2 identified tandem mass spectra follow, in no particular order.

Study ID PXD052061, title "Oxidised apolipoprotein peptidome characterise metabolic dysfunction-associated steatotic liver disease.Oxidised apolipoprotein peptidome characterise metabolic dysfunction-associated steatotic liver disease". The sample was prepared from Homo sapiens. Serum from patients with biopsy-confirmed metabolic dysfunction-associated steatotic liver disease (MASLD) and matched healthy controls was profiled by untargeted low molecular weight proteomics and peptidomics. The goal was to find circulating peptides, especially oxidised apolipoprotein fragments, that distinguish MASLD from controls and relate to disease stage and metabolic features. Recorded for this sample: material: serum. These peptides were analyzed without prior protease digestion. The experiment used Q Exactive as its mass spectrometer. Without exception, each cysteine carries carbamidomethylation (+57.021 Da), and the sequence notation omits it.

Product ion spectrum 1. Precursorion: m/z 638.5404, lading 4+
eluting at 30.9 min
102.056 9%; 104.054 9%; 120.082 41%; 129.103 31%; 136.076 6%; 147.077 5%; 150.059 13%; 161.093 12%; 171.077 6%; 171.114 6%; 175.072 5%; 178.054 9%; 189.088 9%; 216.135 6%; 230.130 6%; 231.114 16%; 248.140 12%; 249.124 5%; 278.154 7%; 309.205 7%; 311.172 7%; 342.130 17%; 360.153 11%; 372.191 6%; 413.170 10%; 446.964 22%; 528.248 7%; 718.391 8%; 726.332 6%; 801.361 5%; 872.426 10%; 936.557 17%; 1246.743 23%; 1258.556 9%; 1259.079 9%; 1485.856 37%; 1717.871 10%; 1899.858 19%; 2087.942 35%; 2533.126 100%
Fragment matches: immonium E (102.056) | immonium M (104.054) | immonium F (120.082) | immonium Y (136.076) | y1 (150.059) | a2 (248.140) | y2 (278.154) | b3-NH3 (360.153) | y6^2 (372.191) | y4 (528.248) | b21^3 (801.361) | y7 (872.426) | y16 (1899.858) | y18 (2087.942)
Shortlist:
* QFTSSTSYNRGDSTFESKSYKM: 0.90

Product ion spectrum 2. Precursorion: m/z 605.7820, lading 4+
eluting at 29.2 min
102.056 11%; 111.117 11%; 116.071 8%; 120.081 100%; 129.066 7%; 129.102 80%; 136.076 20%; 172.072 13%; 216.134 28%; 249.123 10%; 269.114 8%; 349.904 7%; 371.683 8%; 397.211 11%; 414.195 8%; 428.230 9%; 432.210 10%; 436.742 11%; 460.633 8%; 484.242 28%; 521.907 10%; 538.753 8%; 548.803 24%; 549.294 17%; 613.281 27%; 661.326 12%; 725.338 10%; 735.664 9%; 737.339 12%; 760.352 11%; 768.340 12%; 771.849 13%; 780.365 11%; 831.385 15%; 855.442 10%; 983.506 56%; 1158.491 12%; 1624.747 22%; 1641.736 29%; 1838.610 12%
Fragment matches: immonium E (102.056) | immonium F (120.081) | immonium Y (136.076) | y2 (269.114) | y3 (397.211) | internal ESKS (432.210) | y4 (484.242) | y5 (613.281) | b6-H2O (661.326) | y6 (760.352) | y13-H2O^2 (768.340) | b14-NH3^2 (771.849) | b14^2 (780.365)
Shortlist:
* KQFTSSTSYNRGDSTFESKSY: 0.90